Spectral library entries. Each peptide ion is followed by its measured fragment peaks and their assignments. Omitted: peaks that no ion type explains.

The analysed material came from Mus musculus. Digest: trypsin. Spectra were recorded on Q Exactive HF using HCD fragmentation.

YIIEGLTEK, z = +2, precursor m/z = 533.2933
129.102	15	y1-H2O
130.086	8	y1-NH3
136.075	100	immonium Y
143.117	3	int(GL-CO)
147.112	14	y1
171.112	3	int(GL)
197.127	3	int(LT-H2O)
213.086	4	int(TE-H2O)
215.138	8	int(LT)
231.096	3	int(TE)
243.133	8	int(IE)
249.159	80	a2
254.149	3	int(GLT-H2O)
258.144	7	y2-H2O
272.161	4	int(GLT)
277.154	17	b2
300.154	12	int(IEG)
377.201	18	y3
401.201	3	int(EGLT)
547.307	18	y5
658.338	5	y6-H2O
676.349	18	y6
789.432	40	y7
902.521	5	y8
Reliability: 0.99